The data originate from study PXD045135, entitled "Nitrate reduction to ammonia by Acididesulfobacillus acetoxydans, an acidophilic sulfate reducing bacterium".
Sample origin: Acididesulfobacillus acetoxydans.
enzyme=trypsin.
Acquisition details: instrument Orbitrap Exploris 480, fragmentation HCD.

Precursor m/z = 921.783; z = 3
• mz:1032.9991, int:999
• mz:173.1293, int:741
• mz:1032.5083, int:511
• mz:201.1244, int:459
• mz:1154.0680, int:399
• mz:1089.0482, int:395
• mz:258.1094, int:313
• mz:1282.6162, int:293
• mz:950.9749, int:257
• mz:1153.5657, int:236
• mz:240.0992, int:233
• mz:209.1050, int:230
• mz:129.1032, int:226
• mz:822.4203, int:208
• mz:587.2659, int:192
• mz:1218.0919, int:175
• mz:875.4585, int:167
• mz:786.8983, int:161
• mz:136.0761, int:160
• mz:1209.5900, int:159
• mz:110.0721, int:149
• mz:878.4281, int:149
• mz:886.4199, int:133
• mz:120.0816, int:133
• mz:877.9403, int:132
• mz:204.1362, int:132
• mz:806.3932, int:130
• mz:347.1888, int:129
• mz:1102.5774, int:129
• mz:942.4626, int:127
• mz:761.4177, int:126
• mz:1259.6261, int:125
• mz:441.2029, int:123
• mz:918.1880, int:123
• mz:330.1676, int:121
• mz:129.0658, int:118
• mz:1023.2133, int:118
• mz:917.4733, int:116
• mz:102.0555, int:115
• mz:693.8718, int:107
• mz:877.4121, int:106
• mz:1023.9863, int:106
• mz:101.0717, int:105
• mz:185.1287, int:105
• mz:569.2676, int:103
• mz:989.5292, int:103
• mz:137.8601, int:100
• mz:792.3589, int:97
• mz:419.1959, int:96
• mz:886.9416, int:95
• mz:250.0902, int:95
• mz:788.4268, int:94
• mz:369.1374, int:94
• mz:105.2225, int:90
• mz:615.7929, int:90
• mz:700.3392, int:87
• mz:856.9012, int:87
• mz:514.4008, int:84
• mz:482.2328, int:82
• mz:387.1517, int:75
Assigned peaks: 204.1362 (y2 +GK), 761.4177 (y7), 875.4585 (y8 +N), 1102.5774 (y10 +NI), 693.8718 (y12 2+ +HF), 786.8983 (y14 2+ +GE), 822.4203 (y15 2+ +A), 950.9749 (y17 2+ +EQ), 1032.5083 (y18 2+ +Y), 1089.0482 (y19 2+ +I), 1153.5657 (y20 2+ +E), 201.1244 (b2 +SL), 330.1676 (b3 +E), 587.2659 (b5 +QE), 700.3392 (b6 +I), 129.1032 (y1-H2O), 877.9403 (y16-NH3 2+), 942.4626 (y17-NH3 2+), 1023.9863 (y18-NH3 2+), 441.2029 (b4-NH3), 569.2676 (b5-H2O), 173.1293 (a2), 129.0658 (internal AG), 240.0992 (internal EQ-H2O), 258.1094 (internal EQ), 387.1517 (internal EQE), 101.0717 (Imm-Q), 102.0555 (Imm-E), 110.0721 (Imm-H), 120.0816 (Imm-F), 136.0761 (Imm-Y), 1154.0680 (y20 2+ 13C)
Ranked matches:
1) SLEQEIYEQAGEHFNINSTQQLGK	almost certain, 99%
Theoretical neutral mass: 2762.3148 Da | Intensity explained: 61% | Bond coverage: 13 of 23 | From protein: DNA polymerase I (polA, A0A8S0WPX1) | Protein's organism: Acididesulfobacillus acetoxydans | Precursor neutral mass: 2762.327 Da | Stretches of unproven order: S1-L2, E8-Q9, G11-E12, H13-F14, N15-I16, S18-L22, G23-K24